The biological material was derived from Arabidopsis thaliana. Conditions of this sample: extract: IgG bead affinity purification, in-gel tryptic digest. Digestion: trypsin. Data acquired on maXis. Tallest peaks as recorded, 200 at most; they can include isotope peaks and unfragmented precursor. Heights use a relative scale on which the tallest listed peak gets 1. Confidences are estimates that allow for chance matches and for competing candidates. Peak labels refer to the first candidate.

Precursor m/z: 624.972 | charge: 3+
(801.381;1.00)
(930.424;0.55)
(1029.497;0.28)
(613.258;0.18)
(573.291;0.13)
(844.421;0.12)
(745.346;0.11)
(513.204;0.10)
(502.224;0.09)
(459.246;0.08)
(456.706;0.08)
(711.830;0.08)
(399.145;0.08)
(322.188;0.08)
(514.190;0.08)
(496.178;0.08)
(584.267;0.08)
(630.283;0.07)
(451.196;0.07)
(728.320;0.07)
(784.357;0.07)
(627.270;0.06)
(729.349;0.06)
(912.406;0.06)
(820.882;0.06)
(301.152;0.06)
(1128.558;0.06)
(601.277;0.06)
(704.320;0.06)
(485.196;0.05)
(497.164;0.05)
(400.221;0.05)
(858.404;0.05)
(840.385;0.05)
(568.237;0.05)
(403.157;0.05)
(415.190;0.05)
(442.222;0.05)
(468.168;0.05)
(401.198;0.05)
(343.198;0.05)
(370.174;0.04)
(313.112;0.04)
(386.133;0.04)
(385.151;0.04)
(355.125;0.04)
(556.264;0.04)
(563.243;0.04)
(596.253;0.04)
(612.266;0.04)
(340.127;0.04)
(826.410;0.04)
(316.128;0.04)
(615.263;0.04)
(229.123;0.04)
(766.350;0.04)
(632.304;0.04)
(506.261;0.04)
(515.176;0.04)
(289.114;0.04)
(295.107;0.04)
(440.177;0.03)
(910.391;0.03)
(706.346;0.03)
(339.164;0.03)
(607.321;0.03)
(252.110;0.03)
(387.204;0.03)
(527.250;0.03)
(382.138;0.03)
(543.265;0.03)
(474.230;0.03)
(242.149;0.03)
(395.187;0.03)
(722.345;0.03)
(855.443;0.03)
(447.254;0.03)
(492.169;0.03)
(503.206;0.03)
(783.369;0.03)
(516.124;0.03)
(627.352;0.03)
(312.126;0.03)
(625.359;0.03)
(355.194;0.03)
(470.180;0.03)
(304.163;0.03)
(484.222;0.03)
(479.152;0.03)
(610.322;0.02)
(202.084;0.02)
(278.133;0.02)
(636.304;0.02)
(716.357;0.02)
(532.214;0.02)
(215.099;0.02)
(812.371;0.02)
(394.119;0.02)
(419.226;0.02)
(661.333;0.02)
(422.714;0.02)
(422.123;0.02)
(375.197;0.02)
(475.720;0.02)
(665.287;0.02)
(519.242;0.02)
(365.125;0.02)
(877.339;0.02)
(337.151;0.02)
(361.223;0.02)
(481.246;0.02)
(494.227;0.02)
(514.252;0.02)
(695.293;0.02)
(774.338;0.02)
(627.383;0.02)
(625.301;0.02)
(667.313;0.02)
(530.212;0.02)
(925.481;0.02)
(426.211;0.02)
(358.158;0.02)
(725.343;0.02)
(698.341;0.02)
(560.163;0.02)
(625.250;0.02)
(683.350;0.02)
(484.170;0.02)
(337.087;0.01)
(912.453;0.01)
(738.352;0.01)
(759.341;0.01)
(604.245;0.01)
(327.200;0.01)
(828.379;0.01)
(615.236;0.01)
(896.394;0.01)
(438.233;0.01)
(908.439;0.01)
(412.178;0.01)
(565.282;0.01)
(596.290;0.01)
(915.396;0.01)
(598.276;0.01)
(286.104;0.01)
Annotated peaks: 322.19 = y2+; 459.25 = y3+; 573.29 = y4+; 704.32 = y5+; 801.38 = y6+; 401.20 = y6++; 930.42 = y7+; 1029.50 = y8+; 1128.56 = y9+; 722.35 = y12++; 343.20 = b3+; 745.35 = b7+; 844.42 = b8+; 442.22 = y3-NH3+; 556.26 = y4-NH3+; 784.36 = y6-NH3+; 912.41 = y7-H2O+; 456.71 = y7-H2O++; 820.88 = y14-H2O++; 527.25 = b5-NH3+; 728.32 = b7-NH3+; 826.41 = b8-H2O+; 925.48 = b9-H2O+; 202.08 = SN internal; 242.15 = LQ internal; 252.11 = NH internal; 289.11 = SNS internal; 301.15 = SNV internal; 316.13 = NSN internal; 400.22 = SNVV internal; 403.16 = SNSN internal; 627.27 = PMNHF internal
Ranked matches: {"TLQSNSNVVEPMNHFR": 0.99}
Modified residues: none | Theoretical neutral mass: 1871.8948 Da | Matched intensity: 49% | Precursor neutral mass: 1871.894 Da